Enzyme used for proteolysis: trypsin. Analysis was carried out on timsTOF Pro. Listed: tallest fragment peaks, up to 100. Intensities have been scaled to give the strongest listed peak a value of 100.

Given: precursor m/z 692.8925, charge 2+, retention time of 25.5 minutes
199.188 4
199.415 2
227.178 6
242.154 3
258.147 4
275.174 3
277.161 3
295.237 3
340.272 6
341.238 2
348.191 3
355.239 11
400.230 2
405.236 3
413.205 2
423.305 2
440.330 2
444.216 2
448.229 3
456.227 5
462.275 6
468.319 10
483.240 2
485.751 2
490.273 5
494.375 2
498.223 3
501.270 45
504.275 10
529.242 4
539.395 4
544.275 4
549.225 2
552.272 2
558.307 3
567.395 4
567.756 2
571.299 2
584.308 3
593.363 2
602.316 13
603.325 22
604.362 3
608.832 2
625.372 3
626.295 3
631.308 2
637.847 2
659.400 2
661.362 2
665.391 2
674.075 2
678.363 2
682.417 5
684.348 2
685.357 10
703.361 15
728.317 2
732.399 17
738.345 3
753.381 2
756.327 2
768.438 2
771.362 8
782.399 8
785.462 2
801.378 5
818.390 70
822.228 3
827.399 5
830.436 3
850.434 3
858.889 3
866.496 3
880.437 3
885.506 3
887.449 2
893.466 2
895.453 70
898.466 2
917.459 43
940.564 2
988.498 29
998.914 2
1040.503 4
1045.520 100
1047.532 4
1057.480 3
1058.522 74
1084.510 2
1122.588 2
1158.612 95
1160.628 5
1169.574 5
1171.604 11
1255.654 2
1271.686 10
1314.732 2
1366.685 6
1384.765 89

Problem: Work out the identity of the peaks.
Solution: 227.178 is b2; 258.147 is y2-NH3; 275.174 is y2; 468.319 is b5; 485.751 is y9-H2O²⁺; 501.270 is y4; 539.395 is a6; 567.395 is b6; 571.299 is y11-NH3²⁺; 584.308 is y5-H2O; 602.316 is y5; 682.417 is b7; 685.357 is y6-H2O; 703.361 is y6; 818.390 is y7; 866.496 is b9-H2O; 917.459 is y8; 988.498 is y9; 1045.520 is y10; 1158.612 is y11; 1271.686 is y12; 1384.765 is precursor

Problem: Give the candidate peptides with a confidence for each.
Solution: LLIGAVDTTPEQK
Assignment confidence: near certain